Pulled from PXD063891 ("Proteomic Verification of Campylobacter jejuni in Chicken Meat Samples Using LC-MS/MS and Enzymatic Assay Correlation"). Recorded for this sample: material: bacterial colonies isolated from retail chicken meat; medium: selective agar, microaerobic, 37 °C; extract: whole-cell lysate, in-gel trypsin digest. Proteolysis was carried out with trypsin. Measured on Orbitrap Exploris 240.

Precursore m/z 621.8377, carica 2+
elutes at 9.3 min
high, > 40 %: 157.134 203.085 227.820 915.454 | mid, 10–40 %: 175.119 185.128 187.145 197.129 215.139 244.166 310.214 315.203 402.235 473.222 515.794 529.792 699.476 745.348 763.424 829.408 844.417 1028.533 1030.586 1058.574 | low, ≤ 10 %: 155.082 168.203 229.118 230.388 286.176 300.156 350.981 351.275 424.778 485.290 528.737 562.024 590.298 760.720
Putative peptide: LTIAVNNDSPAK
Assignment confidence: firm, 99%
Chemical formula: C53H91N15O19
Monoisotopic mass: 1241.6616 Da
Error: -0.6 ppm
Matched intensity: 34%
Cleavages seen: 6 of 11
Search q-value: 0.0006
Precursor neutral mass: 1241.661 Da
Residues the ladder does not order: L1-T2, N6-D8, P10-K12
Matched peaks: 187.145 (a2), 197.129 (b2-H2O), 215.139 (b2), 286.176 (int. TIA), 310.214 (b3-H2O), 315.203 (y3), 402.235 (y4), 745.348 (y7), 844.417 (y8), 915.454 (y9), 1028.533 (y10)